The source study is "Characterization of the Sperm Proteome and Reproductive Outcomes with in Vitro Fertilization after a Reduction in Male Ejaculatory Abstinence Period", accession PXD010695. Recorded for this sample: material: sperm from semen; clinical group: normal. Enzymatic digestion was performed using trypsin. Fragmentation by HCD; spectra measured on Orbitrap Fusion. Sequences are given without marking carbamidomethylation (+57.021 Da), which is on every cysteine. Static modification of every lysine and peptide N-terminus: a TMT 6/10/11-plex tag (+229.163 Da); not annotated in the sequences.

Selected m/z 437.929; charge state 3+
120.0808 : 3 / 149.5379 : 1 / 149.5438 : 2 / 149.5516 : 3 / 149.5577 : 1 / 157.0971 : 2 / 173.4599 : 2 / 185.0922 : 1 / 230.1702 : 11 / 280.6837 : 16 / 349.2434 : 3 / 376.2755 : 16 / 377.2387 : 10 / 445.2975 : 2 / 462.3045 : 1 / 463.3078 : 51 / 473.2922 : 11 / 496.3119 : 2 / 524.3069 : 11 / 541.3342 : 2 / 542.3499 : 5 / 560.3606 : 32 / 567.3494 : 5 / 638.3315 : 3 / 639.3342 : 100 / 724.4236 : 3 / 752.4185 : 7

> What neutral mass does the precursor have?
M = (m/z − 1.00728) × 3 = 1310.765 Da.

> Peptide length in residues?
Peptide length = 7 residues.

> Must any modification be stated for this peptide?
Negative.

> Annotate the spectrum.
376.2755,y1
463.3078,y2
560.3606,y3
280.6837,y3++
377.2387,b1
524.3069,b2
639.3342,b3
752.4185,b4
445.2975,y2-H2O
542.3499,y3-H2O
349.2434,a1
496.3119,a2
724.4236,a4
157.0971,int. PS-CO
185.0922,int. PS
120.0808,Imm-F
230.1702,tag ion

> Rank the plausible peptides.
{"FFDLPSK": 0.99}

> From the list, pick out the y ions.
y1, y2 and y3.

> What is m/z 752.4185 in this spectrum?
For m/z 752.4185, the assignment is b4: the first 4 residues (FFDL), charge 1+.